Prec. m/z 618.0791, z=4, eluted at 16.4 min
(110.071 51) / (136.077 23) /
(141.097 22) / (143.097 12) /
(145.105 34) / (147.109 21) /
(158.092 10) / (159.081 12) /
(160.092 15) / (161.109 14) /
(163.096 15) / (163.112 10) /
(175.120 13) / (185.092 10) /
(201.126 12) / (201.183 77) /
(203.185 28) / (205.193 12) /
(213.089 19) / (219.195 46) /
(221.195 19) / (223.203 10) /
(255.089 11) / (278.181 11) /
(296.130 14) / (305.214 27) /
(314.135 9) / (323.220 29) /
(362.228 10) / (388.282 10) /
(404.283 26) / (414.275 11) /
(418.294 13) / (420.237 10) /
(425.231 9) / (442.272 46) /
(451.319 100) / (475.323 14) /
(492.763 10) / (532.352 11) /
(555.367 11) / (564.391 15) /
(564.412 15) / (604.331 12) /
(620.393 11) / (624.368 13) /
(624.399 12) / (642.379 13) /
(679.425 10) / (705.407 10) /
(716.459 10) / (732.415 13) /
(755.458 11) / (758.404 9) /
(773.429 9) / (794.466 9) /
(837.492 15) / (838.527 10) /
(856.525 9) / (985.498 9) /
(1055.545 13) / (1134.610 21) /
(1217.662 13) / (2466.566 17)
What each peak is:
451.319 y1
564.412 y2
679.425 y3
442.272 b1
555.367 b2
278.181 b2^2
642.379 b3
755.458 b4
856.525 b5
1134.610 b7
624.368 b3-H2O
1217.662 b8-H2O
414.275 a1
314.135 int DTP
110.071 imm H
136.077 imm Y
305.214 whole tag
Likeliest peptide: (+304.21)-HLSLTYDTPDTQNDIK(+304.21)
Assignment confidence: 99%
Other contenders: none in contention
Calculated monoisotopic mass: 2468.3008 Da | Bond coverage: 9 of 15 | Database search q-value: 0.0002

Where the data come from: Taxonomy: Arachis hypogaea. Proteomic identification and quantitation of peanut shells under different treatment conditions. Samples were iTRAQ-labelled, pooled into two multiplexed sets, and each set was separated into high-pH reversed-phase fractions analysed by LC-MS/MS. Sample conditions: run type: fraction series; material: shell; extract: high-pH reversed-phase peptide fraction; itraq channels: mixed treatment conditions. The peptides come from proteins digested with trypsin. The mass spectrometer was TripleTOF 5600.